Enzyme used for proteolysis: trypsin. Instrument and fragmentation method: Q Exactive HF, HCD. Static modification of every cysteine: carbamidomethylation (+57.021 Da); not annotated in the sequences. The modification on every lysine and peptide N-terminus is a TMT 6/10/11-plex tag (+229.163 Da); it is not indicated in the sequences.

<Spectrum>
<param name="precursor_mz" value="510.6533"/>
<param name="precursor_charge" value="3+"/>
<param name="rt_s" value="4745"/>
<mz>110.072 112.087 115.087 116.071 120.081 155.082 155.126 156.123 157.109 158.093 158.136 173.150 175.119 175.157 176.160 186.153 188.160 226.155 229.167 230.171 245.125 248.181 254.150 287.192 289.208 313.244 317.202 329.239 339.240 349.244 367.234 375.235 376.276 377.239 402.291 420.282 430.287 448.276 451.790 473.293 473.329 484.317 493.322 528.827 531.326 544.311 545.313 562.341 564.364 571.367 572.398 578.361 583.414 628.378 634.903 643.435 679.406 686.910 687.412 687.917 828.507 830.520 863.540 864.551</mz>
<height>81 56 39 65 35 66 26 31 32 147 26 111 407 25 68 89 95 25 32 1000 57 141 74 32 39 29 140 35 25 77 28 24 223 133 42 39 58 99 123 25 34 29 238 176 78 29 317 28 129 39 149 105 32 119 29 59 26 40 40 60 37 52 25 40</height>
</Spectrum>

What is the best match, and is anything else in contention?
SIDKPGVLSR
Confidence in the match: 0.99

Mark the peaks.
{"175.119": "y1", "375.235": "y3", "531.326": "y5", "628.378": "y6", "493.322": "y7^2", "317.202": "b1", "430.287": "b2", "545.313": "b3", "451.790": "b4^2", "528.827": "b6^2", "578.361": "b7^2", "634.903": "b8^2", "157.109": "y1-18", "158.093": "y1-17", "245.125": "y2-17", "484.317": "y7-18^2", "289.208": "a1", "402.291": "a2", "254.150": "int PGV", "367.234": "int PGVL", "112.087": "R-17 immonium", "230.171": "cleaved tag"}

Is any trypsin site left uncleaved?
No site was missed.

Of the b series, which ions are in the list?
b1, b2, b3, b4, b6, b7 and b8.

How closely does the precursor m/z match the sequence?
Computed m/z 510.6520, giving +2.5 ppm error.

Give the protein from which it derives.
D-3-phosphoglycerate dehydrogenase (EMIHUDRAFT_465676, R1D022), residues 545 to 554; number of other genes with the same peptide: 1.